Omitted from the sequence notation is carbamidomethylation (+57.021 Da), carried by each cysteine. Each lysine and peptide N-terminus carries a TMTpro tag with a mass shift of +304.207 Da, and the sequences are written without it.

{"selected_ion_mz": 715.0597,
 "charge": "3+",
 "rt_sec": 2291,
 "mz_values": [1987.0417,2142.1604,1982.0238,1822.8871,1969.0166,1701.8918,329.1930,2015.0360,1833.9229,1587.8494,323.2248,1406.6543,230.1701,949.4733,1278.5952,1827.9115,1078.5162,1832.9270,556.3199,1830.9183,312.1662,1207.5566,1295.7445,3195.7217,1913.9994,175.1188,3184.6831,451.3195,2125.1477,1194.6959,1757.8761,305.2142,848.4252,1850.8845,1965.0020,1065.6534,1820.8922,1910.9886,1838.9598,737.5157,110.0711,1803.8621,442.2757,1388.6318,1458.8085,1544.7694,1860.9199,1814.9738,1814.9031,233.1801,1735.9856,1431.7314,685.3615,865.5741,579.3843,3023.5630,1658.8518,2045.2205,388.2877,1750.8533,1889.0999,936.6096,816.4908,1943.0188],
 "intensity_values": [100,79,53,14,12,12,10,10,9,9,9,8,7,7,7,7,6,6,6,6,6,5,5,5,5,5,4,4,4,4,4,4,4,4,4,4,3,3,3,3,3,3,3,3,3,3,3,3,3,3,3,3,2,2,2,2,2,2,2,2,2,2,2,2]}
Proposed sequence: KQAEETYENIPGR
Est. probability: 0.99
Other contenders: -
Mods: only the fixed ones | Formula: C81[13C]14H153N21[15N]4O30 | Monoisotopic mass: 2142.1566 Da | Mass error: +0.3 ppm | Backbone bonds with an ion: 11 of 12 | Protein's organism: Rattus norvegicus
What each peak is: 175.1188 is y1; 305.2142 is intact tag; 312.1662 is y3-NH3; 329.1930 is y3; 442.2757 is y4; 556.3199 is y5; 685.3615 is y6; 737.5157 is b1; 848.4252 is y7; 865.5741 is b2; 936.6096 is b3; 949.4733 is y8; 1065.6534 is b4; 1078.5162 is y9; 1194.6959 is b5; 1207.5566 is y10; 1278.5952 is y11; 1295.7445 is b6; 1388.6318 is y12-H2O; 1406.6543 is y12; 1458.8085 is b7; 1587.8494 is b8; 1701.8918 is b9; 1814.9738 is b10

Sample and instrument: The sample under study is from Rattus norvegicus. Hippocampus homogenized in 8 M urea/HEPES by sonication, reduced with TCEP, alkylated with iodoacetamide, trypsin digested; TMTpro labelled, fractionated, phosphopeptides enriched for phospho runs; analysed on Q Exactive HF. Experimental condition: material: hippocampus; time: young adult (8 weeks old at start); tmt mix: ethanol gavage and water gavage rats; fraction: 23. The peptides result from digestion with trypsin. The mass spectrometer used for acquisition was Q Exactive HF.